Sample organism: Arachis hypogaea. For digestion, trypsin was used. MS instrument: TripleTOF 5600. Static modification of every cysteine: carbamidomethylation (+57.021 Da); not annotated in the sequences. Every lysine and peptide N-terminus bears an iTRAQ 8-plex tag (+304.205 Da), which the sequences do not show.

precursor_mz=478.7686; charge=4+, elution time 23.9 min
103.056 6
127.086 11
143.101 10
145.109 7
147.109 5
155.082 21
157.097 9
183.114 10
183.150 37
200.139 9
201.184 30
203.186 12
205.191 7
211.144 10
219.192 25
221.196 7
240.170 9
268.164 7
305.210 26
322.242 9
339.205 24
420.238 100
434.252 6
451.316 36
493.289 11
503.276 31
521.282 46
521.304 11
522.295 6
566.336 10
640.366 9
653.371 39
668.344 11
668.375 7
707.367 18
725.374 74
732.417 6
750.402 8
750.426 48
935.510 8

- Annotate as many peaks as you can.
  451.316  y1 +K
653.371  y3 +SD
750.426  y4 +P
420.238  b1 +D
521.282  b2 +T
725.374  b4 +FG
935.510  b6 +PI
732.417  y4-H2O
503.276  b2-H2O
707.367  b4-H2O
493.289  a2
127.086  GP-CO internal
155.082  GP internal
183.150  PI-CO internal
211.144  PI internal
268.164  GPI internal
339.205  PIQ internal
305.210  tag ion

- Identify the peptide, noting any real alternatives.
  1) DTFGPIQVPSDK [99%]

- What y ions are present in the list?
  y1, y3 and y4.

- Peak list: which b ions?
  b1, b2, b4 and b6.

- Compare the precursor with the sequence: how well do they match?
  Referenced to the computed m/z of 478.7714, the error is -5.7 ppm.

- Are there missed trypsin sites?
  None were missed.